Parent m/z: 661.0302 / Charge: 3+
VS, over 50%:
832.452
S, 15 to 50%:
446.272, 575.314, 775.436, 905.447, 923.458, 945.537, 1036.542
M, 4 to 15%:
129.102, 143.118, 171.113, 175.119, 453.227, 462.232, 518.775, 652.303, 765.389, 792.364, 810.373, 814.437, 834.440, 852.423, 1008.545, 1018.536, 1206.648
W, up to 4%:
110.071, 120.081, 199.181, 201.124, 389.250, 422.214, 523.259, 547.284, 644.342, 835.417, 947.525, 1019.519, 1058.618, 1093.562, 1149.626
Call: GLNHTEISALLGISEGTLR
ID confidence: 99%
Modifications: none
Error: +2.4 ppm
Bonds covered: 14 of 18
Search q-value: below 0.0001
From protein: RNA polymerase, sigma-24 subunit, ECF subfamily (Amuc_0459, B2UNI5)
Identified fragments: 832.452 y8 | 923.458 b9 | 1036.542 b10 | 945.537 y9 | 905.447 b9-H2O | 446.272 y4 | 575.314 y5 | 775.436 y7 | 765.389 b7 | 1206.648 b12 | 462.232 b9^2 | 652.303 b6 | 175.119 y1 | 518.775 b10^2 | 143.118 a2 | 852.423 b8 | 453.227 b9-H2O^2 | 814.437 y8-H2O | 1018.536 b10-H2O | 1008.545 a10 | 171.113 b2 | 644.342 y6-H2O | 523.259 b5 | 1019.519 b10-NH3 | 1058.618 y10 | 1149.626 b11 | 110.071 Imm-H | 389.250 y3 | 201.124 int IS | 422.214 b4

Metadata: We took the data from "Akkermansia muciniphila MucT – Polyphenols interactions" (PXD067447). Source organism: Akkermansia muciniphila ATCC BAA-835. Sample conditions: strain: MucT (ATCC BAA-835); material: cells; medium: basal medium; treatment: vehicle control; time: 21 h. The protein sample was treated with trypsin for digestion. The instrument was Orbitrap Exploris 480, and the fragmentation method was HCD.